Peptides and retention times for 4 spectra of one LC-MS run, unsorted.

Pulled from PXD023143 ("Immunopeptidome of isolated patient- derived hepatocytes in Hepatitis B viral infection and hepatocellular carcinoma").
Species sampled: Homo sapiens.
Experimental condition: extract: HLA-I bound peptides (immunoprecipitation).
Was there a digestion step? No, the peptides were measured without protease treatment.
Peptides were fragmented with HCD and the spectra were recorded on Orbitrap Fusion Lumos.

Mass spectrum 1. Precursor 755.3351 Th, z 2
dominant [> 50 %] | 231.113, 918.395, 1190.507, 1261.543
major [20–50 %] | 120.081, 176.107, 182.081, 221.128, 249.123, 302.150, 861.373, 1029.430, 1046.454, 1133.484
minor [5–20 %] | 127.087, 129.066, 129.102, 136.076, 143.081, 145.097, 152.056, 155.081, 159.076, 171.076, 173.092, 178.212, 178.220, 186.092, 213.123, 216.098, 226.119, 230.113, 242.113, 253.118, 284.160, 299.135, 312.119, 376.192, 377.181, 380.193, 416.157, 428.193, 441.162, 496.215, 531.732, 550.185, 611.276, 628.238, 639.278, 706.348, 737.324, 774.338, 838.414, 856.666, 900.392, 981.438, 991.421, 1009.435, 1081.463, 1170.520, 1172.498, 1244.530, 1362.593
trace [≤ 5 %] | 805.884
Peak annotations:
918.40 → y8
1261.54 → y12
1190.51 → y11
231.11 → b2-H2O
120.08 → imm(F)
221.13 → a2
1046.45 → y9
302.15 → b3-H2O
1133.48 → y10
249.12 → b2
861.37 → y7
182.08 → y1
1029.43 → y9-NH3
774.34 → y6
611.28 → y5
136.08 → imm(Y)
155.08 → internal-TA-H2O
1362.59 → y13
1172.50 → y11-H2O
253.12 → y2
216.10 → internal-SQ
230.11 → internal-TAG
173.09 → internal-TA
129.07 → internal-AG
1170.52 → b11
159.08 → internal-SA
900.39 → y8-H2O
145.10 → internal-TA-CO
377.18 → b4
Best hit: FTAGSQGSYRDSAY, 99%
Eluted at 40.8 min

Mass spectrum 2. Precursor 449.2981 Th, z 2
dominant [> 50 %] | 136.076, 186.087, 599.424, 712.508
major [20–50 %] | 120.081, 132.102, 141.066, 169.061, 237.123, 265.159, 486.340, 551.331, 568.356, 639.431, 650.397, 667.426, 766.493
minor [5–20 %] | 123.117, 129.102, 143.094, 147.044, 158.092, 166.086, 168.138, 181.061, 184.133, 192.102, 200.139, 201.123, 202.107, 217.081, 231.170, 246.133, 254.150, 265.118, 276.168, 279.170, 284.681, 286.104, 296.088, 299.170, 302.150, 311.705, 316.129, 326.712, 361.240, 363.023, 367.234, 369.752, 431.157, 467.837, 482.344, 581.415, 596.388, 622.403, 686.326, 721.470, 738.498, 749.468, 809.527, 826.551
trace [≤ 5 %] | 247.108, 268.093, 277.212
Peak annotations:
712.51 → y6
599.42 → y5
186.09 → b2
486.34 → y4
667.43 → b6
132.10 → y1
568.36 → b5
169.06 → b2-NH3
766.49 → b7
650.40 → b6-NH3
551.33 → b5-NH3
639.43 → a6
826.55 → y7
749.47 → b7-NH3
738.50 → a7
299.17 → b3
231.17 → y2
284.68 → b5^2
276.17 → b5-NH3^2
809.53 → y7-NH3
158.09 → a2
482.34 → internal-LLRV
Best hit: ANLLRVVL, 99%
Eluted at 75.6 min

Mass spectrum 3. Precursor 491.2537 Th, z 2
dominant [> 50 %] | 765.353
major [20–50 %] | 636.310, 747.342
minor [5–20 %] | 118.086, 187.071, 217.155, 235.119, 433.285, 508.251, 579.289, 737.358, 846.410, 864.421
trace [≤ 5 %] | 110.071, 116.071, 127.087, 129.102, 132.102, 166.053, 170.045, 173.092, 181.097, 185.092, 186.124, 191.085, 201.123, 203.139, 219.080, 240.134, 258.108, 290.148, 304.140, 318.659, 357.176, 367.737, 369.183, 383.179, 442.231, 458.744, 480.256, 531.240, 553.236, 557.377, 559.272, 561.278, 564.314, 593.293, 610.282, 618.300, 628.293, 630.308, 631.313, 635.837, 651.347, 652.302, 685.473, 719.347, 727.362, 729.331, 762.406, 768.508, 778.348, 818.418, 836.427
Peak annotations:
765.35 → b8
747.34 → b8-H2O
636.31 → b7
864.42 → b9
235.12 → b2
217.16 → y2
579.29 → b6
118.09 → y1
187.07 → internal-GE
737.36 → a8
508.25 → b5
846.41 → b9-H2O
836.43 → a9
561.28 → b6-H2O
258.11 → internal-AGE
618.30 → b7-H2O
290.15 → b6^2
318.66 → b7^2
110.07 → imm(H)
383.18 → b8^2
185.09 → internal-PS
304.14 → b3-H2O
480.26 → a5
357.18 → internal-VAGE
442.23 → internal-PSSVA
Best hit: HPSSVAGEVV, 99%
Eluted at 39.7 min

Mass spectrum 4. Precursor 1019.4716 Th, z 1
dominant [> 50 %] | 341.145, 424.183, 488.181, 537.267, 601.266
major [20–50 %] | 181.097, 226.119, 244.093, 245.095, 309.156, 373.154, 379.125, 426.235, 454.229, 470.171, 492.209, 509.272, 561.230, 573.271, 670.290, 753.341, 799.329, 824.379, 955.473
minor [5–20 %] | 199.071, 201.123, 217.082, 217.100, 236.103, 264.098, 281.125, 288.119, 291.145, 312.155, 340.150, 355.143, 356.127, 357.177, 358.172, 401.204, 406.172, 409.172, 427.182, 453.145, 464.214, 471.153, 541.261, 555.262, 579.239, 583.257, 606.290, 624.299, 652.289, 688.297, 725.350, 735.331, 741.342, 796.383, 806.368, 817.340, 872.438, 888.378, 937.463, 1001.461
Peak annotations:
341.15 → internal-PQD
488.18 → b4
424.18 → b4-CH4SO
601.27 → b5
537.27 → b5-CH4SO
454.23 → internal-PQDL
373.15 → b3
955.47 → p-CH4SO
573.27 → a5
245.10 → b2
470.17 → b4-H2O
670.29 → b6-H2O
824.38 → b8-CH4SO
753.34 → b7-CH4SO
181.10 → b2-CH4SO
309.16 → b3-CH4SO
799.33 → b7-H2O
688.30 → b6
624.30 → b6-CH4SO
288.12 → internal-SEA
357.18 → internal-QDL
817.34 → b7
872.44 → y8
217.10 → a2
541.26 → internal-PQDLS
583.26 → b5-H2O
888.38 → b8
471.15 → b4-NH3
401.20 → y4-H2O
1001.46 → p-H2O
Best hit: M[+15.9949]PQDLSEAL, 99%
Eluted at 57.6 min